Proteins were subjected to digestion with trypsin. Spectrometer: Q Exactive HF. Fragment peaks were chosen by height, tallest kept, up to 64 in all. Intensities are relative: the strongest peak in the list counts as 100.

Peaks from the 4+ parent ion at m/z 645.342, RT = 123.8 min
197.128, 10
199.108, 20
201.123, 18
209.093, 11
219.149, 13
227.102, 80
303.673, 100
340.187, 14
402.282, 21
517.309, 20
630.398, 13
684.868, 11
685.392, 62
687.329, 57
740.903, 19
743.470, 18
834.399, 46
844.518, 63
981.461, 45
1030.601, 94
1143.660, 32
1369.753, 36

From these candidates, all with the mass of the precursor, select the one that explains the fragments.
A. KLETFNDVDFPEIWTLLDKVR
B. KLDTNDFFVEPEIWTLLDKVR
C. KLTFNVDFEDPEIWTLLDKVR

B, that is, KLDTNDFFVEPEIWTLLDKVR.

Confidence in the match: secure
What each peak is:
199.108 → int EP-CO
209.093 → int EP-H2O
227.102 → int EP
340.187 → b3-NH3
402.282 → y3
517.309 → y4
630.398 → y5
685.392 → y11^2
687.329 → b6
740.903 → y12-H2O^2
743.470 → y6
834.399 → b7
844.518 → y7
981.461 → b8
1030.601 → y8